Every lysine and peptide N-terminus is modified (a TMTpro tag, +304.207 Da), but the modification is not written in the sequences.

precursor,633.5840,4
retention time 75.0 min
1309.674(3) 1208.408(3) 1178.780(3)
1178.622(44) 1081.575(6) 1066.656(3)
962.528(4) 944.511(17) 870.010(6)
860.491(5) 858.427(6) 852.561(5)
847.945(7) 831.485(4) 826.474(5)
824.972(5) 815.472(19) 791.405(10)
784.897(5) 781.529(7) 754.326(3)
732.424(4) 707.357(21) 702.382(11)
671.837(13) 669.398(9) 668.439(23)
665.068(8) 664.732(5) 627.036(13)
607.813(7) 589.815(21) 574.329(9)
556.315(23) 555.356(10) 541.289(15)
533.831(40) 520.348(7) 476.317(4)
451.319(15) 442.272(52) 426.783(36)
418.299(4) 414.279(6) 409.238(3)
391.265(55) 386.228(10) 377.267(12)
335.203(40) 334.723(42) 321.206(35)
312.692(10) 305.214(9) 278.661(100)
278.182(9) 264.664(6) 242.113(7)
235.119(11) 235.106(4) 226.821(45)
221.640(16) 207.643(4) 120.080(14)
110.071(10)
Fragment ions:
  574.33 y5
  702.38 y6
  815.47 y7
  944.51 y8
  1081.58 y9
  541.29 y9^2+
  1178.62 y10
  589.82 y10^2+
  1309.67 y11
  784.90 y14^2+
  858.43 y15^2+
  442.27 b1
  221.64 b1^2+
  556.32 b2
  278.66 b2^2+
  669.40 b3
  335.20 b3^2+
  414.28 a1
  235.11 internal FS
  235.12 internal PH
  110.07 Imm-H
  120.08 Imm-F
  305.21 tag ion
Candidate: HNLFFSATMPHEIQTLANR (confident, 99%)
Mods: only the fixed ones
Elemental formula: C107[13C]7H176N30[15N]2O31S
Theoretical neutral mass: 2530.3076 Da
Precursor error: -0.3 ppm
Share of listed intensity explained: 47%
Protein's organism: Bdellovibrio bacteriovorus
Neutral mass: 2530.307 Da

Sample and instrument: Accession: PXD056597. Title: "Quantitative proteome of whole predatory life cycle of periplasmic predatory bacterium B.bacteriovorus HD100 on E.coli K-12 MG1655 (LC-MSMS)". This one is from Bdellovibrio bacteriovorus HD100. Recorded for this sample: strain: HD100 and K-12 MG1655; material: cell pellet; genotype: wild type; medium: Ca/HEPES buffer. Digestion: trypsin. Data were collected on Orbitrap Fusion Lumos.